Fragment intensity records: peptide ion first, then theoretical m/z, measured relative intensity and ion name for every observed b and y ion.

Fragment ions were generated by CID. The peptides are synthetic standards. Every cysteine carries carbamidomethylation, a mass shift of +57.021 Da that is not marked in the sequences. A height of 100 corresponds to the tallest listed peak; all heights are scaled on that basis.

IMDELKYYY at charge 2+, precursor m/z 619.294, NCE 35
182.081 10 <y1>
245.132 20 <b2>
345.145 20 <y2>
360.159 8 <b3>
375.197 1 <y5(2+)>
439.718 1 <y6(2+)>
447.225 1 <b7(2+)>
489.201 13 <b4>
497.232 1 <y7(2+)>
508.208 6 <y3>
528.757 8 <b8(2+)>
562.752 4 <y8(2+)>
602.285 15 <b5>
636.303 24 <y4>
730.380 9 <b6>
749.387 21 <y5>
878.429 11 <y6>
893.444 34 <b7>
993.456 100 <y7>
1056.507 72 <b8>
1124.497 9 <y8>

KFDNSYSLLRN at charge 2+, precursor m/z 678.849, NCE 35
276.171 11 <b2>
289.162 11 <y2>
378.172 1 <b6(2+)>
383.216 2 <y6(2+)>
391.198 33 <b3>
402.246 15 <y3>
421.688 1 <b7(2+)>
478.230 1 <b8(2+)>
483.754 1 <y8(2+)>
505.241 6 <b4>
515.330 17 <y4>
534.772 1 <b9(2+)>
541.267 1 <y9(2+)>
592.273 5 <b5>
602.362 47 <y5>
612.822 63 <b10(2+)>
614.801 7 <y10(2+)>
755.336 9 <b6>
765.425 53 <y6>
842.368 5 <b7>
852.457 50 <y7>
955.452 12 <b8>
966.500 86 <y8>
1068.536 15 <b9>
1081.527 89 <y9>
1224.637 1 <b10>
1228.596 100 <y10>

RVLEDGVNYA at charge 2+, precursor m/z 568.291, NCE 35
253.118 21 <y2>
256.177 1 <b2>
307.169 1 <b5(2+)>
367.161 12 <y3>
369.261 6 <b3>
385.214 3 <b7(2+)>
442.235 6 <b8(2+)>
466.230 2 <y4>
498.303 9 <b4>
523.767 100 <b9(2+)>
613.330 4 <b5>
638.278 4 <y6>
670.352 3 <b6>
767.321 4 <y7>
769.420 27 <b7>
880.405 1 <y8>
883.463 45 <b8>
979.473 1 <y9>
1046.526 1 <b9>

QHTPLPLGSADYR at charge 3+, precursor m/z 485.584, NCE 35
175.119 3 <y1>
227.108 2 <y3(2+)>
232.616 1 <b4(2+)>
262.627 2 <y4(2+)>
266.125 2 <b2>
289.158 4 <b5(2+)>
306.143 8 <y5(2+)>
334.654 20 <y6(2+)>
337.685 56 <b6(2+)>
338.182 56 <y2>
367.172 1 <b3>
391.196 1 <y7(2+)>
394.227 100 <b7(2+)>
422.737 49 <b8(2+)>
439.722 91 <y8(2+)>
453.209 23 <y3>
464.225 22 <b4>
466.253 25 <b9(2+)>
501.772 12 <b10(2+)>
524.246 19 <y4>
544.790 2 <y10(2+)>
559.285 27 <b11(2+)>
577.309 44 <b5>
595.314 1 <y11(2+)>
611.278 28 <y5>
640.817 8 <b12(2+)>
663.844 2 <y12(2+)>
668.300 68 <y6>
674.362 1 <b6>
781.384 8 <y7>
787.446 7 <b7>
844.468 3 <b8>
878.437 3 <y8>
931.500 1 <b9>

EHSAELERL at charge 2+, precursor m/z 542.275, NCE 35
213.093 1 <b4(2+)>
267.109 40 <b2>
288.203 16 <y2>
330.190 1 <y5(2+)>
334.156 1 <b6(2+)>
354.141 7 <b3>
409.224 1 <y7(2+)>
417.246 18 <y3>
425.178 4 <b4>
476.728 25 <b8(2+)>
477.754 25 <y8(2+)>
530.330 35 <y4>
554.221 4 <b5>
659.372 27 <y5>
667.305 3 <b6>
730.409 32 <y6>
796.347 3 <b7>
817.441 100 <y7>
952.448 1 <b8>
954.500 1 <y8>